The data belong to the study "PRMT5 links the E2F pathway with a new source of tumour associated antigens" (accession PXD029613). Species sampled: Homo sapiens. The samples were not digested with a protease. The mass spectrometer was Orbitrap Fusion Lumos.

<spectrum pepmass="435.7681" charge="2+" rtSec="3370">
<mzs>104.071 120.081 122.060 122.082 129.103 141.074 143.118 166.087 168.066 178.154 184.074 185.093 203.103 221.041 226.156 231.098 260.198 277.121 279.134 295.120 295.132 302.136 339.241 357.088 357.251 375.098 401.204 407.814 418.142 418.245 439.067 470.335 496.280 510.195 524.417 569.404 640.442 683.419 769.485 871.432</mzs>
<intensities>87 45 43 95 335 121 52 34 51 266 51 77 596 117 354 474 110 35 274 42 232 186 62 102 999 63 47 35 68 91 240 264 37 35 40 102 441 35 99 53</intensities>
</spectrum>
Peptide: TEAVLPKL, probability 0.99
Molecular formula: C40H71N9O12 | Calculated monoisotopic mass: 869.5222 Da | Precursor error: -0.7 ppm | Precursor neutral mass: 869.522 Da
Peak annotations:
260.198,y2
357.251,y3
470.335,y4
569.404,y5
640.442,y6
769.485,y7
231.098,b2
302.136,b3
401.204,b4
339.241,y3-H2O
496.280,b5-H2O
203.103,a2
226.156,int PK